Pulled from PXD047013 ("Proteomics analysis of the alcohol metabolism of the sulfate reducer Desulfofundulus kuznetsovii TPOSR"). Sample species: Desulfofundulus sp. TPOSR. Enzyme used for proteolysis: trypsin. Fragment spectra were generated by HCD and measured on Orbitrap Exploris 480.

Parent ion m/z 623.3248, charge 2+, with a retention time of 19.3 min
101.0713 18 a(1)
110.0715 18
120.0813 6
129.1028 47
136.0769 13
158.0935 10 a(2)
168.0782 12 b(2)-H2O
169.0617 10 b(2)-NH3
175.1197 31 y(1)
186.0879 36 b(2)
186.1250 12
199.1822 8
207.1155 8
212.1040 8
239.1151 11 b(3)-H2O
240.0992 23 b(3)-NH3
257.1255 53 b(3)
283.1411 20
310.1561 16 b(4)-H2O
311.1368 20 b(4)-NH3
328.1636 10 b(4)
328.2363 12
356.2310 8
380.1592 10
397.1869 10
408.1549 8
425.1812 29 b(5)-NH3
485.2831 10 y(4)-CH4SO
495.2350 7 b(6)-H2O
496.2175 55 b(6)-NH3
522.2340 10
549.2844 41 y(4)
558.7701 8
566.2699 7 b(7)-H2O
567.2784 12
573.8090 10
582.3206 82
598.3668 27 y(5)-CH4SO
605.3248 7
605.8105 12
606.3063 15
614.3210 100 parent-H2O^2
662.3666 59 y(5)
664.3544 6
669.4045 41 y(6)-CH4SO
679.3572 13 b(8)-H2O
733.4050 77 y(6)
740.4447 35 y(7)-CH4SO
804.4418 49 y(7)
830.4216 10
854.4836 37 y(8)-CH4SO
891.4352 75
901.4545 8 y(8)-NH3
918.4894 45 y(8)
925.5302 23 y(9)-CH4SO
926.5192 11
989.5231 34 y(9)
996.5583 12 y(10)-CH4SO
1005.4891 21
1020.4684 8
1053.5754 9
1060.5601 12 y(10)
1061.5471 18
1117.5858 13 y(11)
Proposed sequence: QGAANAALNM[+15.9949]IR [99%]
Modified residues: oxidation on M10
Elemental formula: C50H88N18O17S
Backbone bonds with an ion: 9 of 11
Protein match: Putative competence-damage inducible protein (cinA, A0A1M6B8G2)
Protein positions: 471-482
Measured neutral mass: 1244.635 Da
Residues the ladder does not order: N9-I11